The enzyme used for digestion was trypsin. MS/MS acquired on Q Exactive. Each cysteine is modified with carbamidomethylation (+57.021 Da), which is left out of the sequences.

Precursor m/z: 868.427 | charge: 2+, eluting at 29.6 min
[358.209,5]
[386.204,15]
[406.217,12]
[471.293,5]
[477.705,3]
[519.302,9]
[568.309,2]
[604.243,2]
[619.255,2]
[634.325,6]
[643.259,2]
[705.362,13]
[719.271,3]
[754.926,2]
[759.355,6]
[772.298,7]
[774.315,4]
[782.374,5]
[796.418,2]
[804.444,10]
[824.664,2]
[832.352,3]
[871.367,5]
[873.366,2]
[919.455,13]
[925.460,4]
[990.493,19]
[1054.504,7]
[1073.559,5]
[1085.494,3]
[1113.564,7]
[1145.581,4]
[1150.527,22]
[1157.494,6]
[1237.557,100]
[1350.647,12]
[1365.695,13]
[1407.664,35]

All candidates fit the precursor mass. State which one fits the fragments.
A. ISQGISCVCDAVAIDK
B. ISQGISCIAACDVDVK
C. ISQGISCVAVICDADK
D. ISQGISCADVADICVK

Choice D, ISQGISCADVADICVK.

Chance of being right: 99%
Annotated peaks: 406.217 [y3+], 519.302 [y4+], 634.325 [y5+], 705.362 [y6+], 919.455 [y8+], 990.493 [y9+], 1150.527 [y10+], 1237.557 [y11+], 1350.647 [y12+], 1407.664 [y13+], 386.204 [b4+], 759.355 [y14-H2O++], 568.309 [b6-H2O+], 1085.494 [b11-NH3+], 358.209 [a4+]